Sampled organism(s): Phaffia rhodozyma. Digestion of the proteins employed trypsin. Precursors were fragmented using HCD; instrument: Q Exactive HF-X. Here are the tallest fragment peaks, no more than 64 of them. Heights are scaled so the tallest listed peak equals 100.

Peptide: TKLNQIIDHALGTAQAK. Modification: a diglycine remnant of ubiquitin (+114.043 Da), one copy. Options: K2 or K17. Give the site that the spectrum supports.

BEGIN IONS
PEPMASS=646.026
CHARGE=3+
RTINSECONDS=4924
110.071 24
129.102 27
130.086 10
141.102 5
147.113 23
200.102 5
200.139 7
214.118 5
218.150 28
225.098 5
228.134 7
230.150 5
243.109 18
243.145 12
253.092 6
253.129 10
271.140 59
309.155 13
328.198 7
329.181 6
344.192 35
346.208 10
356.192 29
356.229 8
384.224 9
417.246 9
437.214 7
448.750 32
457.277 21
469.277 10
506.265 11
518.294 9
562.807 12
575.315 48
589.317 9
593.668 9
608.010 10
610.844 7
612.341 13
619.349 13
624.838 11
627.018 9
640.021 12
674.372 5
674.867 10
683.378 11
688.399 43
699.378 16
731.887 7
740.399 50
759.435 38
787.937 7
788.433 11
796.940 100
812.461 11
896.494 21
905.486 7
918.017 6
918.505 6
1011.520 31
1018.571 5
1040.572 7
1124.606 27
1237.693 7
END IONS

The signal assigned to y6 at 575.315, y7 at 688.399 and y15^2 at 796.940 is compatible with K2 and not with K17. The location is K2: TK(gg)LNQIIDHALGTAQAK.

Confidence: 99%
Matched peaks: 147.113 -> y1, 218.150 -> y2, 346.208 -> y3, 417.246 -> y4, 518.294 -> y5, 575.315 -> y6, 688.399 -> y7, 759.435 -> y8, 896.494 -> y9, 448.750 -> y9^2, 1011.520 -> y10, 506.265 -> y10^2, 1124.606 -> y11, 562.807 -> y11^2, 1237.693 -> y12, 619.349 -> y12^2, 683.378 -> y13^2, 740.399 -> y14^2, 796.940 -> y15^2, 918.017 -> y16^2, 612.341 -> y16^3, 344.192 -> b2, 457.277 -> b3, 699.378 -> b5, 812.461 -> b6, 1040.572 -> b8, 589.317 -> b9^2, 624.838 -> b10^2, 129.102 -> y1-H2O, 130.086 -> y1-NH3, 200.139 -> y2-H2O, 328.198 -> y3-H2O, 329.181 -> y3-NH3, 674.372 -> y13-H2O^2, 674.867 -> y13-NH3^2, 731.887 -> y14-NH3^2, 787.937 -> y15-H2O^2, 788.433 -> y15-NH3^2, 640.021 -> precursor-H2O^3, 200.102 -> int(AQ), 225.098 -> int(DH-CO), 228.134 -> int(LN), 243.109 -> int(NQ), 253.092 -> int(DH), 271.140 -> int(AQA), 356.192 -> int(LNQ), 356.229 -> int(K(gg)L), 437.214 -> int(IDHA), 469.277 -> int(LNQI), 110.071 -> imm H